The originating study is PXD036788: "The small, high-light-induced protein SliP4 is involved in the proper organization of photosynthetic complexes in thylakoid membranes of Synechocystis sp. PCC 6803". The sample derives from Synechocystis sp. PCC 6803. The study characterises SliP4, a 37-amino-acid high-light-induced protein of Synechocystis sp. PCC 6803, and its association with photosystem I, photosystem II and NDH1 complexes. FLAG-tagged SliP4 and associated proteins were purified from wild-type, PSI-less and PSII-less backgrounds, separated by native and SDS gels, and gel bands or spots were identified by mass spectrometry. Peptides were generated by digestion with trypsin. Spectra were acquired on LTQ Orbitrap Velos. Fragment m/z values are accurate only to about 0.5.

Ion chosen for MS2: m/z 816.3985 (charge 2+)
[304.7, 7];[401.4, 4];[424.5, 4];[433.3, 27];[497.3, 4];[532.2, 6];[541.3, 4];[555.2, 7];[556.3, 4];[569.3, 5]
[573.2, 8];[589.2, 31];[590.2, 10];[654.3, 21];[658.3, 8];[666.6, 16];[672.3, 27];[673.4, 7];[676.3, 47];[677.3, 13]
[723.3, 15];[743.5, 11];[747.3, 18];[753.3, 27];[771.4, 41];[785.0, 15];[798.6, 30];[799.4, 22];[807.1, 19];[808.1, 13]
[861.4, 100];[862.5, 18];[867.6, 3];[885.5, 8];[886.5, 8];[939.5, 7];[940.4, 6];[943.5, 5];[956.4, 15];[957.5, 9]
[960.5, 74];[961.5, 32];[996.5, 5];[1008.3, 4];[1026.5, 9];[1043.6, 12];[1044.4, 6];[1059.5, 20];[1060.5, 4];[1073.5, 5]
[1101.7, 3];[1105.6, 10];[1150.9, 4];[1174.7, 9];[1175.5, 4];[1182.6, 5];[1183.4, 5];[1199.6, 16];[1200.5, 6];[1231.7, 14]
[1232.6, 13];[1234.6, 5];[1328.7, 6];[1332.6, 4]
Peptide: ADLTGDVVNASGVEER
Posterior probability: 99%
PTMs: none
Elemental formula: C66H110N20O28
Bond coverage: 13 of 15
Protein: Slr0617 protein (slr0617, Q55858)
Position in protein: 107-122
Measured neutral mass: 1630.782 Da
Order taken from the database: A1-D2, E15-R16
Fragment ions:
  433.3 y3
  532.2 y4
  555.2 b6-H2O
  573.2 b6
  589.2 y5
  590.2 y5 M+1
  654.3 b7-H2O
  658.3 y6-H2O
  672.3 b7
  673.4 b7 M+1
  676.3 y6
  677.3 y6 M+1
  723.3 y14++
  747.3 y7
  753.3 b8-H2O
  771.4 b8
  861.4 y8
  862.5 y8 M+1
  885.5 b9
  939.5 b10-NH3
  943.5 y9-NH3
  956.4 b10
  957.5 b10 M+1
  960.5 y9
  961.5 y9 M+1
  1026.5 b11-NH3
  1043.6 b11
  1059.5 y10
  1060.5 y10 M+1
  1174.7 y11
  1175.5 y11 M+1
  1182.6 b13-NH3
  1199.6 b13
  1200.5 b13 M+1
  1231.7 y12
  1232.6 y12 M+1
  1328.7 b14
  1332.6 y13